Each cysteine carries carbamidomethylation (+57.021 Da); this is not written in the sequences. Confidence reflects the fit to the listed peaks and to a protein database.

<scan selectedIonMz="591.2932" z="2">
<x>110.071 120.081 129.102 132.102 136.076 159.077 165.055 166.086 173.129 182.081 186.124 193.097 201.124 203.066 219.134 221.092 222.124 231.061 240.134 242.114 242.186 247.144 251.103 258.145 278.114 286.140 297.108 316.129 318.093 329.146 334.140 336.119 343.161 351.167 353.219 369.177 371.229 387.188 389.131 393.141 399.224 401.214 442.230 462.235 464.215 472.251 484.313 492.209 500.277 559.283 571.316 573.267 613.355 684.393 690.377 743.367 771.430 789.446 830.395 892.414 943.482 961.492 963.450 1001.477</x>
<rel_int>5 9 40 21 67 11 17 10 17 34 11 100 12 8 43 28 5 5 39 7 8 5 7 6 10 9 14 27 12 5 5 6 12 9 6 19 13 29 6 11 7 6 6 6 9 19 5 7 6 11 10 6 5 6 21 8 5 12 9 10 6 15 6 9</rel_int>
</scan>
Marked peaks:
132.102  y1 +L
219.134  y2 +S
690.377  y8
789.446  y9 +V
961.492  y11 +GD
221.092  b2 +GY
278.114  b3 +G
393.141  b4 +D
492.209  b5 +V
892.414  b10
963.450  b11 +A
201.124  y2-H2O
771.430  y9-H2O
943.482  y11-H2O
472.251  y11-H2O++
193.097  a2
464.215  a5
159.077  int SA
186.124  int GK
329.146  int GDVG
336.119  int YGD
136.076  imm(Y)
Best hit: GYGDVGKGSAASL - 99%
PTMs: none
Chemical formula: C50H80N14O19
Cleavages seen: 7 of 12
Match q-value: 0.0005
Observed mass: 1180.572 Da
Peptide ends: one end was not made by the enzyme
Order not fixed by the main ion series: G1-Y2, G6-A10

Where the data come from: Taxonomy: Caenorhabditis elegans. The study asks whether the disordered C-terminal domain of the synaptonemal complex protein SYP-4 carries phosphorylation sites that regulate meiotic crossovers in C. elegans. HA-tagged SYP-4 was immunoprecipitated from meiotic nuclei of synchronised young adults (three biological replicates; two trypsin-digested, one chymotrypsin-digested) and analysed for phosphosites. There are no treatment or genotype comparisons. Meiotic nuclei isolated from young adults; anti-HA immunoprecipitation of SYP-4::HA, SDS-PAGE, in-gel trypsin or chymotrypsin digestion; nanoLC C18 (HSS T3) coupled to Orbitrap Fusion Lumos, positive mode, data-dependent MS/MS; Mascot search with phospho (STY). Conditions of this sample: strain: syp-4::ha(ie29); gfp::cosa-1(meIs8); genotype: HA-tagged SYP-4, GFP-tagged COSA-1; material: meiotic nuclei from germline; time: young adult (48 hours after L1); medium: peptone-enriched nematode growth medium with E. coli OP50; treatment: bait: anti-HA antibody (SYP-4::HA); extract: anti-HA immunoprecipitation, in-gel digestion. Protease for the digest: chymotrypsin.